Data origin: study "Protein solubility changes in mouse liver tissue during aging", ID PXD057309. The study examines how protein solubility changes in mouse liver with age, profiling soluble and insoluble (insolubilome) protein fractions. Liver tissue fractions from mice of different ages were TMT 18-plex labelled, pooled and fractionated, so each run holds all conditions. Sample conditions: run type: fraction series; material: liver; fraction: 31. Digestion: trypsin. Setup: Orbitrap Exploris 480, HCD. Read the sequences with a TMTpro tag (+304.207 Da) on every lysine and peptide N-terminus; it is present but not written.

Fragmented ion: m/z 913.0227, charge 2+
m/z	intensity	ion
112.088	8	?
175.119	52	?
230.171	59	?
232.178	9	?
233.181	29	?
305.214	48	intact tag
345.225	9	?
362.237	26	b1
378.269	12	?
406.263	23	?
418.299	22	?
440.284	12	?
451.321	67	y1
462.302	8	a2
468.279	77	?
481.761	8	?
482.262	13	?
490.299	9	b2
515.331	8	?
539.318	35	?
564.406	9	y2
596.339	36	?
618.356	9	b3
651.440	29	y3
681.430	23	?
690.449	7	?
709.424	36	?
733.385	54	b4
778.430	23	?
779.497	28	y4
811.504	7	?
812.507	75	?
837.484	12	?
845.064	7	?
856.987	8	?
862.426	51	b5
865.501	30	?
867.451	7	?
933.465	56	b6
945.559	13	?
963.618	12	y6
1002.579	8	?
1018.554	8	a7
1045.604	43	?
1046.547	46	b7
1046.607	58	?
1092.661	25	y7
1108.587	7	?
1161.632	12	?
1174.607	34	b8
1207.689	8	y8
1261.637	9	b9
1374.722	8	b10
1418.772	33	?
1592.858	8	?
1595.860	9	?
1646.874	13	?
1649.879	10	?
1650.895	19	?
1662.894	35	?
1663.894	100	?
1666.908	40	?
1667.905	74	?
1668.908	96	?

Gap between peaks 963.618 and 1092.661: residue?
Spacing 129.043 -> glutamate (E), residue mass 129.043.

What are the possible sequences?
GQQDEALQSLK (99%)